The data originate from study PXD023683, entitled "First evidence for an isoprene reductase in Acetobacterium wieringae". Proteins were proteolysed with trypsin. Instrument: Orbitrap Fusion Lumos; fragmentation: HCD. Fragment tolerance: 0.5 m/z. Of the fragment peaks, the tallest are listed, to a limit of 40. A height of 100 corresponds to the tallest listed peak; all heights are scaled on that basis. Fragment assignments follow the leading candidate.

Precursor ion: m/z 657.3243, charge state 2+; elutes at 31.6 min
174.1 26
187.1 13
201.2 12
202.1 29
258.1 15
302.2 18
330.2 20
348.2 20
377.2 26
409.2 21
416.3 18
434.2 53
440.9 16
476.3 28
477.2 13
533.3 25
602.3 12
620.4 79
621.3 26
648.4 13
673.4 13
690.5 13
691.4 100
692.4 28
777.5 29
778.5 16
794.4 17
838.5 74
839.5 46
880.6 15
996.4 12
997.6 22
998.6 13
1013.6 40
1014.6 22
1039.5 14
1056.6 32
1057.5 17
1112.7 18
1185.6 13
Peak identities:
377.2 y_3 +VMK
476.3 y_4 +V
690.5 y_6 +TI
777.5 y_7 +S
997.6 y_9 +GY
1112.7 y_10 +D
202.1 b_2 +NS
838.5 b_8
673.4 y_6-NH3
174.1 a_2
648.4 parent-H2O^2
778.5 y_7 13C
839.5 b_8 13C
998.6 y_9 13C
First choice: NSDGYSTIVVMK - 99%
Modified residues: none
Calculated monoisotopic mass: 1312.6333 Da
Precursor error: +0.6 ppm
Share of listed intensity explained: 35%
Bond coverage: 6 of 11
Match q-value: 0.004
Order taken from the database: N1-S2, G4-Y5, T7-I8, V10-K12